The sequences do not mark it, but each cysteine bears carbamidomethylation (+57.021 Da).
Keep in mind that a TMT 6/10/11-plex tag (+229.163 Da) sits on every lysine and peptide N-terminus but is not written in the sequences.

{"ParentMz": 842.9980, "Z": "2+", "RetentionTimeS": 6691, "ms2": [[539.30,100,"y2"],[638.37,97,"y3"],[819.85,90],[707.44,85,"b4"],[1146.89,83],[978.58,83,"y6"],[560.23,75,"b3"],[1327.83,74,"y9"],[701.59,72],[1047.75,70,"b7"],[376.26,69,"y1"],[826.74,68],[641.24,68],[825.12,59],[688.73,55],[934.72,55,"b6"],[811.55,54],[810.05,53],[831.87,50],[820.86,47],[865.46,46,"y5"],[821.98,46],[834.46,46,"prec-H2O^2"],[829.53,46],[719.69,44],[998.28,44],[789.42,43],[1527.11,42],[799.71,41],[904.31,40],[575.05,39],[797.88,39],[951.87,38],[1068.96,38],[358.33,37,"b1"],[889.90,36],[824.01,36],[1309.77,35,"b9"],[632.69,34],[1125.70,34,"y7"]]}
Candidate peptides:
- QAMFLNLVYK, firm, 99%
Modifications: only the fixed ones
Molecular formula: C74[13C]8H131N15[15N]2O18S
Calculated mass: 1683.9788 Da
From protein: CCAAT/enhancer-binding protein zeta (CEBPZ, Q03701)

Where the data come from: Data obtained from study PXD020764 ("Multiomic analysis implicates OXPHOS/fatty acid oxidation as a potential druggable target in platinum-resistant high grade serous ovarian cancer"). Organism(s): Homo sapiens. Recorded for this sample: material: cells; health: high grade serous ovarian cancer; extract: acetyl-lysine peptide enrichment (acetylome); multiplexed conditions: cell line pairs (platinum-sensitive and resistant), carboplatin 8 h, 24 h or vehicle, plus bridge channel. The proteins were cleaved with trypsin. Tandem mass spectra were obtained on Orbitrap Fusion by means of CID fragmentation. The fragment scans are low resolution (about ±0.5 m/z).